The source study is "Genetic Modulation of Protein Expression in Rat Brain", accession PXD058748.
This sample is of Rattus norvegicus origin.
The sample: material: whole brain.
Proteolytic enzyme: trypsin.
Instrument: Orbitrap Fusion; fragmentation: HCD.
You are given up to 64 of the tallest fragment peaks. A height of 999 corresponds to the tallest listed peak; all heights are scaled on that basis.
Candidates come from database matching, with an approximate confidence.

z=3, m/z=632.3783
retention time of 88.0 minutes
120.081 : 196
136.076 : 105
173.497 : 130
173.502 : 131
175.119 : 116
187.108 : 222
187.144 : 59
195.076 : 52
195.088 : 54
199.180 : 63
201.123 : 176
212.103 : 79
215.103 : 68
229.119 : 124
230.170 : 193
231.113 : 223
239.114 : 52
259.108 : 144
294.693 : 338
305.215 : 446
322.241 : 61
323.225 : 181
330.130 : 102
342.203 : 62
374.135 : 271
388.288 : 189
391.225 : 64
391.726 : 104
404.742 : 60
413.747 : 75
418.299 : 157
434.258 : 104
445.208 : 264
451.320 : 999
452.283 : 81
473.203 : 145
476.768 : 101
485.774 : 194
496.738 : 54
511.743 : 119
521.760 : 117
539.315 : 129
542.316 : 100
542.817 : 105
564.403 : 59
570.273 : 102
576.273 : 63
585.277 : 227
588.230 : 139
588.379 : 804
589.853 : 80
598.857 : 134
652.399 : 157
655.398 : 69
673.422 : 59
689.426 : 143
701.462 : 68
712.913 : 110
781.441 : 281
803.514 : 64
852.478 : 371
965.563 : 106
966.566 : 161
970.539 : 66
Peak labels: y1 (451.32); y2 (588.38); y2^2+ (294.69); y3 (701.46); b1 (452.28); b2 (539.32); b3 (652.40); b4 (781.44); b5 (852.48); b6 (965.56); immonium F (120.08); intact tag (305.22)
Proposed peptide: [TMTpro]-FSLEALQTIHK[TMTpro]
P(correct): 0.99
Next best: none found
Modified residues: a TMTpro tag on the N-terminus and a TMTpro tag on K11; Chemical formula: C75[13C]14H145N17[15N]4O23; Error: -2.2 ppm; Backbone bonds with an ion: 9 of 10; Observed mass: 1894.113 Da